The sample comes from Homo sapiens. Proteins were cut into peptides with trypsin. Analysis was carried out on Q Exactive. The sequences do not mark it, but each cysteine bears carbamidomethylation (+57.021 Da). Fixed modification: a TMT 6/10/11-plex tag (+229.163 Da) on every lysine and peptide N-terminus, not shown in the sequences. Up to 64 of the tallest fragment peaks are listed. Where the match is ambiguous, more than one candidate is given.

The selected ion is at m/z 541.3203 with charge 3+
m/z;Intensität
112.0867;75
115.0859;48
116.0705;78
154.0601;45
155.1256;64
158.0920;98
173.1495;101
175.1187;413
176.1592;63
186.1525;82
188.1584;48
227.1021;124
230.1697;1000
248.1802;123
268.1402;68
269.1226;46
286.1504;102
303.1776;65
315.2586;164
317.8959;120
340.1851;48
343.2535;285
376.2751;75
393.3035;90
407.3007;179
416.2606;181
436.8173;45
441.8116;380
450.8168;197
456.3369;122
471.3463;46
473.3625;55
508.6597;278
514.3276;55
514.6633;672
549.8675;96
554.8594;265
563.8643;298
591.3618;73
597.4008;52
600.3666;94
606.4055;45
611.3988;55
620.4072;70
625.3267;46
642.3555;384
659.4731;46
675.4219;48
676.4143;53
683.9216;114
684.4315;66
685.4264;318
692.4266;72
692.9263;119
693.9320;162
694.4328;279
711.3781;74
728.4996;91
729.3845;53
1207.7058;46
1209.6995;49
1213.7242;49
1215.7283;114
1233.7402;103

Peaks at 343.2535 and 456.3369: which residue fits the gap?
The match is leucine or isoleucine (L/I): gap 113.0834, residue mass 113.0841.

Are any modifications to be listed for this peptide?
Yes; phosphorylation on S4.

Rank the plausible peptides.
ILKS(+79.97)PEIQR
Estimated confidence: high

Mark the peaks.
- 230.17: cleaved tag
- 175.12: y1
- 642.36: y5
- 441.81: b4-H3PO4²⁺
- 343.25: b1
- 508.66: parent-H3PO4³⁺
- 554.86: b6-H3PO4²⁺
- 416.26: y3
- 407.30: b3²⁺
- 315.26: a1
- 456.34: b2
- 286.15: y2-NH3
- 158.09: y1-NH3
- 112.09: immonium R-NH3
- 711.38: y6-H3PO4
- 591.36: y8-H3PO4²⁺
- 303.18: y2
- 611.40: b7-H3PO4²⁺
- 340.19: internal-PEI
- 625.33: y5-NH3

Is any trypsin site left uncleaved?
1, on the C-terminal side of K3.

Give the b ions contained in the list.
b1, b2 and b3.

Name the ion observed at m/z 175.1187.
At m/z 175.1187 the ion is y1, which denotes the last residue (R), charge 1+.